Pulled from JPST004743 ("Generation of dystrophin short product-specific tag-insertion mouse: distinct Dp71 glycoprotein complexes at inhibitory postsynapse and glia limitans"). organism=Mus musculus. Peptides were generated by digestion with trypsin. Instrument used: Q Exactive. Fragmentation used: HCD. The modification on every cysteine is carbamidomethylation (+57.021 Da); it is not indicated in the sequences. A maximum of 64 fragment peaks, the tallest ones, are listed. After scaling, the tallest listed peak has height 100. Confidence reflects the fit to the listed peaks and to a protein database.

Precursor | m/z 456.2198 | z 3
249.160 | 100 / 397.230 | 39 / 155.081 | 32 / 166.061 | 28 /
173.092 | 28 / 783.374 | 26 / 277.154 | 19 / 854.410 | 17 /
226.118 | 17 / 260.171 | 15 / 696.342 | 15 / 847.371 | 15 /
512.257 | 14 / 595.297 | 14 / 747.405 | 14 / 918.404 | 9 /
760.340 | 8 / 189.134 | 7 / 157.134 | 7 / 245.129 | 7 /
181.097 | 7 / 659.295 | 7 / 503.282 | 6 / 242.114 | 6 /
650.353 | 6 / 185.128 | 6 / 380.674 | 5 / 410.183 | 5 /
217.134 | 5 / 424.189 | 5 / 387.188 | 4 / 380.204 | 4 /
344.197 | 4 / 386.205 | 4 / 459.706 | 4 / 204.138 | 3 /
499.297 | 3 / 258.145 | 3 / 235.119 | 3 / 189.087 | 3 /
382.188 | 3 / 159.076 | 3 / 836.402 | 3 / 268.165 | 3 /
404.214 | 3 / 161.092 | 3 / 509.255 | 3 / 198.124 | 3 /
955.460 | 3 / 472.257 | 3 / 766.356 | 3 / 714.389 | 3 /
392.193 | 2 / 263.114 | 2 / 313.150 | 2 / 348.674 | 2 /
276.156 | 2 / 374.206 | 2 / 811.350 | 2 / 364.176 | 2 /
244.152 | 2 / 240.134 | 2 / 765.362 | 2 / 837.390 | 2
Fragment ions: 249.16 a2; 397.23 y3; 155.08 AT-H2O internal; 173.09 AT internal; 783.37 y7-CH4SO; 277.15 b2; 854.41 y8-CH4SO; 260.17 y2; 696.34 y6-CH4SO; 847.37 y7; 512.26 y4; 595.30 y5-CH4SO; 918.40 y8; 760.34 y6; 189.13 y1; 157.13 LA-CO internal; 659.30 y5; 185.13 LA internal; 380.67 y6++; 424.19 y7++; 380.20 y3-NH3; 459.71 y8++; 189.09 ST internal; 159.08 AS internal; 161.09 ST-CO internal; 955.46 y9-CH4SO; 392.19 y7-CH4SO++; 348.67 y6-CH4SO++
Possible identities:
1. YLATASTM(ox)DHAR(me): probable, 90%
Formula: C57H91N17O20S
Theoretical neutral mass: 1365.6347 Da
Intensity explained: 71%
Source protein: Myelin basic protein (Mbp, P04370)
Protein positions: 146-157
Order not fixed by the main ion series: Y1-L2, A3-T4